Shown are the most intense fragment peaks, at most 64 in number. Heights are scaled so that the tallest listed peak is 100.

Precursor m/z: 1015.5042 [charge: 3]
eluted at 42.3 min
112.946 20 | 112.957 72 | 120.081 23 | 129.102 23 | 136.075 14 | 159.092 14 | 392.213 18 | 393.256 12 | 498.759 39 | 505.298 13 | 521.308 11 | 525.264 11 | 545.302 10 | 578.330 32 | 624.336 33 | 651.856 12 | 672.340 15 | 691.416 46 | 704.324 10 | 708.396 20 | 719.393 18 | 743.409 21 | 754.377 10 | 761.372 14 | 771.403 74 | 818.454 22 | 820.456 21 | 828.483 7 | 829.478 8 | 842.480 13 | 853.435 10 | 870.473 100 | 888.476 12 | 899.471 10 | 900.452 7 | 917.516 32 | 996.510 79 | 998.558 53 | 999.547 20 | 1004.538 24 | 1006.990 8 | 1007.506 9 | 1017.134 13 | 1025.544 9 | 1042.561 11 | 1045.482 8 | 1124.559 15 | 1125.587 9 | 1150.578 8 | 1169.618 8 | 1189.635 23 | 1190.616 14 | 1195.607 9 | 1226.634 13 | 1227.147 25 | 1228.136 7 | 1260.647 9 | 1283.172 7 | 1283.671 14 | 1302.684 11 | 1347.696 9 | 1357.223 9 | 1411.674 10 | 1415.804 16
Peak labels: 136.075 is immonium Y, 159.092 is immonium W, 498.759 is y8++, 545.302 is y4, 704.324 is b13++, 754.377 is y13-NH3++, 899.471 is y7, 996.510 is y8, 1045.482 is b10, 1124.559 is y9, 1195.607 is y10, 1411.674 is y12
Peptide: KLGSNNACAWYAQLISEAQPPQEQELR
Posterior probability: 0.90
Molecular formula: C132H206N38O43S
Calculated monoisotopic mass: 3043.4822 Da
Mass error: +2.8 ppm
Matched intensity: 18%
Bond coverage: 8 of 26
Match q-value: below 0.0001
Protein's organism: Akkermansia muciniphila
Residues the ladder does not order: K1-W10, Y11-Q13, S16-E17, P21-E23, Q24-R27
Likely co-fragmented peptide: LLKEFRVEASELPAEGAKDPGVDLFSAGQWVDVIGTSK (4+, m/z 1015.54): 392.213 is y4, 505.298 is y5, 719.393 is y7, 818.454 is y8, 1004.538 is y9, 1260.647 is y12

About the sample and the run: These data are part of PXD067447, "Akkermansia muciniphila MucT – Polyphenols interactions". Species: Akkermansia muciniphila ATCC BAA-835. Digestion: trypsin. The measurements used Orbitrap Exploris 480 as the mass spectrometer and HCD for fragmentation.